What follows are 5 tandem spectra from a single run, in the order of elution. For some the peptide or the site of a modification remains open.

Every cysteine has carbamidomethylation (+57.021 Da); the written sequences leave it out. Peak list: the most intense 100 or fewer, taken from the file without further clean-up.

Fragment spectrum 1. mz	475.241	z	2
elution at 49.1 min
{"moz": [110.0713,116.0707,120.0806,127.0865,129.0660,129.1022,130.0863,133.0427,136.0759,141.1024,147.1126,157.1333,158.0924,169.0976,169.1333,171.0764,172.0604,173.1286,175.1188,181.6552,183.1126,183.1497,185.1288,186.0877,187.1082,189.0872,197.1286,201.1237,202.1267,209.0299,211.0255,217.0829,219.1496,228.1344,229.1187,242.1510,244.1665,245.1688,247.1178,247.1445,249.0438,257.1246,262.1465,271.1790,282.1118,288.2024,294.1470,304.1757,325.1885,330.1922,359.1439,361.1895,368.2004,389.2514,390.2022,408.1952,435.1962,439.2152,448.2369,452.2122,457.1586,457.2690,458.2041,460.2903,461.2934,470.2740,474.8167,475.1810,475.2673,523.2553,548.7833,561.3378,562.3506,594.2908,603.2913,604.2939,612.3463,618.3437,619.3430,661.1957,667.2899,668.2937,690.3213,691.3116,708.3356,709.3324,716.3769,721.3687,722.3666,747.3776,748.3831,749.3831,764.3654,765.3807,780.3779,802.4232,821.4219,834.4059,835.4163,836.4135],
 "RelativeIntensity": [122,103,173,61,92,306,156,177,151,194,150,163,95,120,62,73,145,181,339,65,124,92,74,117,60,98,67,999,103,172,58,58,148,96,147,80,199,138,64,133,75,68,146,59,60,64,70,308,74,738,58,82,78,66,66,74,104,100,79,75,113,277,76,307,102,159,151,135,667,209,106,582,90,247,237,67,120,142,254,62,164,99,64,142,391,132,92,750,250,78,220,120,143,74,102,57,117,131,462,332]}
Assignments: 708.3356 [y6], 129.1022 [y1-H2O], 594.2908 [y5], 523.2553 [y4], 130.0863 [y1-NH3], 147.1126 [y1], 691.3116 [y6-NH3], 709.3324 [y6 13C], 821.4219 [y7], 435.1962 [y3-NH3], 129.0660 [b2], 242.1510 [b3], 452.2122 [y3], 690.3213 [y6-H2O]
Putative peptide: GALNAAW[Trp->Kynurenin]DK
Assignment confidence: 40%
Not ruled out: none close
Neutral mass: 948.467 Da

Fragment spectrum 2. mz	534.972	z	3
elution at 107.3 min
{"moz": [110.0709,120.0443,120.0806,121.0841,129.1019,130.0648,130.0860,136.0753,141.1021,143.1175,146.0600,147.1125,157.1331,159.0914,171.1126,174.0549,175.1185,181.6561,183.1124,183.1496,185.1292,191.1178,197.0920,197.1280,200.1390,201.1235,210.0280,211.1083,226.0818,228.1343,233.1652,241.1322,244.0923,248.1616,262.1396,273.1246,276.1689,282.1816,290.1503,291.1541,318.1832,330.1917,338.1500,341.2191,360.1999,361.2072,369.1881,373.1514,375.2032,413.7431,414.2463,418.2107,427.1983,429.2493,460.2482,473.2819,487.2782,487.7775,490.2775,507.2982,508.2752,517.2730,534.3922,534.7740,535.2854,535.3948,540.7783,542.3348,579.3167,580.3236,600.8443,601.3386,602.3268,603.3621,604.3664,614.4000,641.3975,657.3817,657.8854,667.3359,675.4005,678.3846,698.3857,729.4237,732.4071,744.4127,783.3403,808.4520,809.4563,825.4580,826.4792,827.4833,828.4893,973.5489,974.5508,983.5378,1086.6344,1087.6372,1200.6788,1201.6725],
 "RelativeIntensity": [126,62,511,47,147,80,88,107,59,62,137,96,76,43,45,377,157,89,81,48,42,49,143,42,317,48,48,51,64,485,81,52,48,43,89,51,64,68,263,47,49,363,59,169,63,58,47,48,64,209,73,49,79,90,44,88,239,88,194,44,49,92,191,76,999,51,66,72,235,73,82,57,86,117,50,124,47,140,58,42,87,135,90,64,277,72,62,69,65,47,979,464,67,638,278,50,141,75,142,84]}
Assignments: 826.4792 [y7], 973.5489 [y8], 120.0806 [F immonium], 827.4833 [y7 13C], 974.5508 [y8 13C], 290.1503 [b2], 487.2782 [y8++], 413.7431 [y7++], 341.2191 [internal INI], 129.1019 [y1-H2O], 1200.6788 [y10], 1086.6344 [y9], 657.3817 [y11++], 678.3846 [b11++], 614.4000 [y5], 147.1125 [y1], 517.2730 [b4], 487.7775 [y8++ 13C], 130.0860 [y1-NH3], 1201.6725 [y10 13C], 600.8443 [y10++], 1087.6372 [y9 13C], 414.2463 [y7++ 13C], 828.4893 [y7 13C2], 375.2032 [internal NIF], 729.4237 [y6], 657.8854 [y11++ 13C], 418.2107 [internal W[Trp->Kynurenin]IN], 291.1541 [b2 13C], 369.1881 [internal PDR], 121.0841 [F immonium 13C], 248.1616 [y2], 159.0914 [W immonium]
Putative peptide: VW[Trp->Kynurenin]INIFPDRPLTK
Assignment confidence: 85%
Not ruled out: none close
PTMs: oxidation to kynurenine on W2
Theoretical neutral mass: 1601.8930 Da
Neutral mass: 1601.894 Da
Order not fixed by the main ion series: V1-W2, R9-L11

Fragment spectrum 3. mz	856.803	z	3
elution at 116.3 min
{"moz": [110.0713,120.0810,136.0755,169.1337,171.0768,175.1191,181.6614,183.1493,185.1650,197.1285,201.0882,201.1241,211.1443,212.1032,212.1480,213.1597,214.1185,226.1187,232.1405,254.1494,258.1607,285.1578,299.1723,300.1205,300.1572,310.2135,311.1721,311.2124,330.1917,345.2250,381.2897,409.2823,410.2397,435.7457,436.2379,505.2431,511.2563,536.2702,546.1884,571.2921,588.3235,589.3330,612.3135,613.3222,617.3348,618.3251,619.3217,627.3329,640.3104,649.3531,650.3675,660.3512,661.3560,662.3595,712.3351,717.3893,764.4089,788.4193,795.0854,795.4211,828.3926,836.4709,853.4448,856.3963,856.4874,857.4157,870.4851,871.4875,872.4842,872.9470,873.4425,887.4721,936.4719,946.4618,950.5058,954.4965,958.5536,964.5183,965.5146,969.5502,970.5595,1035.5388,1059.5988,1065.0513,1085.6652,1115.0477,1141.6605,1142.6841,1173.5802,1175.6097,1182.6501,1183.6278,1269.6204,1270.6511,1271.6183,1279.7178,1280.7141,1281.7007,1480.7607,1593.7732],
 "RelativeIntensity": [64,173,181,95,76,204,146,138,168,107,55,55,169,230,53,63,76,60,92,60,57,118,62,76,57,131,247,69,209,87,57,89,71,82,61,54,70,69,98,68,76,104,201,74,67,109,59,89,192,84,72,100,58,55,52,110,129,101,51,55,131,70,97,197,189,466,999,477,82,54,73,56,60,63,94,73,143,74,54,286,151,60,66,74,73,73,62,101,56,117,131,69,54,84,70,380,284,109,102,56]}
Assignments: 870.4851 [y7], 871.4875 [y7 13C], 1279.7178 [y11], 969.5502 [y8], 1280.7141 [y11 13C], 311.1721 [internal PNV], 175.1191 [y1], 136.0755 [Y immonium], 970.5595 [y8 13C], 310.2135 [internal PLV], 1182.6501 [y10], 660.3512 [y5], 409.2823 [internal PLVV], 627.3329 [b6], 345.2250 [y3], 872.4842 [y7 13C2], 435.7457 [y7++], 171.0768 [b2-H2O], 300.1205 [b3-H2O], 410.2397 [internal PNVV], 299.1723 [internal GAVA], 661.3560 [y5 13C], 300.1572 [internal EGI]
Putative peptide: STEPLVVGAVAYTPNVVPIWEGIR selected as M+1
Assignment confidence: 90%
Not ruled out: none close
PTMs: none
Theoretical neutral mass: 2566.3795 Da
Neutral mass: 2567.387 Da (M+1 peak)
Order not fixed by the main ion series: S1-V6, V7-T13, N15-V16, P18-I19, W20-E21, G22-I23

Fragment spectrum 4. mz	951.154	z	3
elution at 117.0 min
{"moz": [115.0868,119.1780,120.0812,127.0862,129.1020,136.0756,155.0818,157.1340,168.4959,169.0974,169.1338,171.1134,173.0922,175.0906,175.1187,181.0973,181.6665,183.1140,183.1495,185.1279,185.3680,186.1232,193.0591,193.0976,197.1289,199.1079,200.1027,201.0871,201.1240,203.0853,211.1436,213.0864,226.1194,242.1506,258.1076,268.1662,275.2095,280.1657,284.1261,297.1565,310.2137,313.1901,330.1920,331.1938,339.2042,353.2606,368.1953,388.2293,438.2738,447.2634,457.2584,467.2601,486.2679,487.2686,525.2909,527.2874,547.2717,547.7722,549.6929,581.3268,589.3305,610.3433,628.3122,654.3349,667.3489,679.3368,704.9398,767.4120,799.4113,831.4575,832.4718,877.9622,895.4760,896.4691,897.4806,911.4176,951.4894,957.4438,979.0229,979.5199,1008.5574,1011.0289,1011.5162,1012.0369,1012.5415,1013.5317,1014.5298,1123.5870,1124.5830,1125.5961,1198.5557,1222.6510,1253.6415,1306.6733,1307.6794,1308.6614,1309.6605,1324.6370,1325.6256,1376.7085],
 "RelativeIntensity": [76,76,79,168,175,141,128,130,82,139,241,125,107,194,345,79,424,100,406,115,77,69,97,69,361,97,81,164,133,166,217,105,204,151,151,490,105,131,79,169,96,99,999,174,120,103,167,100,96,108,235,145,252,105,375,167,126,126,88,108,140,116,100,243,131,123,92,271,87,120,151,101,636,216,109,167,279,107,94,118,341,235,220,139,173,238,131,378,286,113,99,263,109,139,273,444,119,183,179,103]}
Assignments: 895.4760 [y8], 268.1662 [internal PGL], 1123.5870 [y10], 525.2909 [y4], 175.1187 [y1], 1008.5574 [y9], 1124.5830 [y10 13C], 767.4120 [y6], 1222.6510 [y11], 654.3349 [y5], 1011.0289 [y19++], 175.0906 [a2], 203.0853 [b2], 242.1506 [internal LGA], 979.5199 [y19-CH4SO++ 13C], 1125.5961 [y10 13C2], 581.3268 [internal PGLLAE], 388.2293 [y3], 979.0229 [y19-CH4SO++]
Putative peptide: AMTPISQTPGLLAEAM[Oxidation]VDLGAIEHNVR selected as M+1
Assignment confidence: 80%
Not ruled out: AMTPISQ[Deamidated]TPGLLAEAM[Oxidation]VDLGAIEHNVR (prob. 5%)
Neutral mass: 2850.440 Da (M+1 peak)

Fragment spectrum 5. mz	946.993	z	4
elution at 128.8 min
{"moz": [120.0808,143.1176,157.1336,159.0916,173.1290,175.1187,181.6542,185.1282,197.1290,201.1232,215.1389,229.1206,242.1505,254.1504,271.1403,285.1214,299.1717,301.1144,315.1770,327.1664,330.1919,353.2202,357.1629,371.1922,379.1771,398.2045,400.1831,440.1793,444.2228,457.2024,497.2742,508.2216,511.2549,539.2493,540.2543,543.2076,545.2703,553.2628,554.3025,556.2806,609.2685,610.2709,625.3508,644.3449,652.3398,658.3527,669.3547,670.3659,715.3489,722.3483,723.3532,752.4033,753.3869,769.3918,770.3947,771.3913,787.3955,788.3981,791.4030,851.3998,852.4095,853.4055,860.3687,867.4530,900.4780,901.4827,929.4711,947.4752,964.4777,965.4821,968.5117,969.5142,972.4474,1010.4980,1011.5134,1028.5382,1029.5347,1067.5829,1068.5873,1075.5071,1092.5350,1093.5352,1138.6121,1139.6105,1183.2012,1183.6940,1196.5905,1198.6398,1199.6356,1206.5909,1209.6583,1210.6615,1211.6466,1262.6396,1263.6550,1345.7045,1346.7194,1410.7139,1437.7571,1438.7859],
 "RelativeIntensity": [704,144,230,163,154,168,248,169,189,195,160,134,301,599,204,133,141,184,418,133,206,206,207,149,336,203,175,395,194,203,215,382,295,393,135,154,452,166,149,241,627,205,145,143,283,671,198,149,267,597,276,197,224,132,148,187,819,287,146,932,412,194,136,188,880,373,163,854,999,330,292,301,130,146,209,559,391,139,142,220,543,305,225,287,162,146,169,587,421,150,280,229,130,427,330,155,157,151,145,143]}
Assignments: 120.0808 [F immonium], 254.1504 [b3-H2O], 969.5142 [y10 13C], 968.5117 [y10], 1139.6105 [y12 13C], 1209.6583 [y13], 157.1336 [a2], 1210.6615 [y13 13C], 1138.6121 [y12], 353.2202 [b4-H2O], 201.1232 [y2-NH3], 867.4530 [y9], 185.1282 [b2], 1196.5905 [y24++], 554.3025 [y6], 1437.7571 [y15], 625.3508 [y7], 1068.5873 [y11 13C], 1067.5829 [y11]
Putative peptide: ALSVPTQAVFFETPSN[Deamidated]PMQSLVDIAAVTELAHAAGAK selected as M+2
Assignment confidence: 35%
Not ruled out: ALSVPTQAVFFETPSNPMQSLVDIAAVTELAHAAGAK selected as M+3 (prob. 35%); ALSVPTQAVFFETPSNPMQ[Deamidated]SLVDIAAVTELAHAAGAK selected as M+2 (prob. 10%); ALSVPTQ[Deamidated]AVFFETPSNPMQSLVDIAAVTELAHAAGAK selected as M+2 (prob. 5%)
Neutral mass: 3783.943 Da (M+2 peak)

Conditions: The analysed material came from Mycobacterium tuberculosis H37Rv. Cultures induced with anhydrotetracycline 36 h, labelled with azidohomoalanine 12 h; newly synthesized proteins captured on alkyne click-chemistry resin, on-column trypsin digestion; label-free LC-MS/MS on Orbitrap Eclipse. For digestion, trypsin was used. The mass spectrometer was Orbitrap Eclipse.